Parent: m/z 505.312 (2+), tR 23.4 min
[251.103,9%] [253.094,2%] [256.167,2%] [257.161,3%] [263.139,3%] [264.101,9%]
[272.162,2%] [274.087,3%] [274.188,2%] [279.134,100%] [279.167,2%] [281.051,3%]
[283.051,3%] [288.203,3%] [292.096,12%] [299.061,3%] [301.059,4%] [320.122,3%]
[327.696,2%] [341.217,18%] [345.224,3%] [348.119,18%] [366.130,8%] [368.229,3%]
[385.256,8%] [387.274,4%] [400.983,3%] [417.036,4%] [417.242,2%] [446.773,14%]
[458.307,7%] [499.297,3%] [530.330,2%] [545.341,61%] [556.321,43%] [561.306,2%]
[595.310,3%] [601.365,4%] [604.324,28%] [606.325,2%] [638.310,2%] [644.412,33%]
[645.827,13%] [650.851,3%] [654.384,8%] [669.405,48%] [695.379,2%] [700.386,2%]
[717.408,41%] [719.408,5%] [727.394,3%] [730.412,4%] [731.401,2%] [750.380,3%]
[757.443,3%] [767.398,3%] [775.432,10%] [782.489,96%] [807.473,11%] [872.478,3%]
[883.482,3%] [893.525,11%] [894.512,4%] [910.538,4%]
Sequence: VQLIGNPIR
Confidence: 99%
Other possibilities: none found
Elemental formula: C45H80N14O12 | Theoretical neutral mass: 1008.6080 Da | Explained intensity: 32% | Protein: UDP-N-acetylglucosamine--N-acetylmuramyl-(pentapeptide) pyrophosphoryl-undecaprenol N-acetylglucosamine transferase (murG, Q1D0T0) | Location: 158-166 | Organism: Myxococcus xanthus | Neutral mass: 1008.609 Da
What each peak is:
288.203: y2
341.217: b3
368.229: y3-17
385.256: y3
499.297: y4
556.321: y5
669.405: y6
782.489: y7
893.525: y8-17
Another precursor seems to contribute: DSYVSALVR (2+, m/z 505.27): y2 274.188, b3 366.130, y3 387.274, y4 458.307, y5 545.341, y6 644.412, y7 807.473

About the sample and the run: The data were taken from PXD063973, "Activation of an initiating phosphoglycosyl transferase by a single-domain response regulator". Material from Myxococcus xanthus DK 1622 was analysed. Conditions of this sample: strain: DK1622 background; material: cells. Digest: trypsin. The fragmentation method was HCD, and the measurements were made on Orbitrap Exploris 480.